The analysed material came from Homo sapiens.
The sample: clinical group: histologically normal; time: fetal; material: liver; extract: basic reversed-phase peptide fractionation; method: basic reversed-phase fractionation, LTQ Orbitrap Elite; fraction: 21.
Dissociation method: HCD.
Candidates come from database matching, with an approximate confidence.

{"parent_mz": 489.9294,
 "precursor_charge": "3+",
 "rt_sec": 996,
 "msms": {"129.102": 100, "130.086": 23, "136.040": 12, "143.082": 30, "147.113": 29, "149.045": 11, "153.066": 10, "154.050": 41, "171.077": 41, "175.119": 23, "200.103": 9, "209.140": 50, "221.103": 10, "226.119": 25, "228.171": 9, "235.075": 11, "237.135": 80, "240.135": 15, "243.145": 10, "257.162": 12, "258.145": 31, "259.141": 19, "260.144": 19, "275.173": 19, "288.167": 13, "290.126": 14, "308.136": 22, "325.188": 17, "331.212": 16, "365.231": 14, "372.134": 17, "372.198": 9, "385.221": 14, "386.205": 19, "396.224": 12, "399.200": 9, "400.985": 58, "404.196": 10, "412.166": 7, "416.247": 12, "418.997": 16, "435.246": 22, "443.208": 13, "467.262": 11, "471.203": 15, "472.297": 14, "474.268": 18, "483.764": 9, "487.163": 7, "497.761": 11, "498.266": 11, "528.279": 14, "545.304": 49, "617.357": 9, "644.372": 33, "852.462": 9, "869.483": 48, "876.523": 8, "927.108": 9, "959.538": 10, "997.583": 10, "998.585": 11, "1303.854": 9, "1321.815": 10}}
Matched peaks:
y1-18: 129.102
y5: 545.304
y8: 869.483
b2-64: 171.077
y6: 644.372
y2-17: 258.145
y1: 147.113
y1-17: 130.086
y8^2+: 435.246
b3-64: 308.136
y3-17: 386.205
y2: 275.173
y4: 474.268
internal PQV: 325.188
b3: 372.134
b4: 471.203
y5-17: 528.279
y3-18: 385.221
internal HVK: 365.231
a4: 443.208
y2-18: 257.162
internal PQVA: 396.224
y9 M+1: 998.585
internal PQVAA: 467.262
b2: 235.075
b9^2+ M+1: 498.266
b9^2+: 497.761
y9: 997.583
b7-17^2+: 404.196
y8-17: 852.462
y11^2+: 617.357
internal AAQQ: 399.200
Best hit: SM(ox)HVKPQVAAQQK (prob. 99%)
PTMs: oxidation on M2; Chemical formula: C62H106N20O19S; Monoisotopic mass: 1466.7664 Da; Precursor error: -0.0 ppm; Intensity explained: 54%; Bond coverage: 9 of 12; Measured neutral mass: 1466.766 Da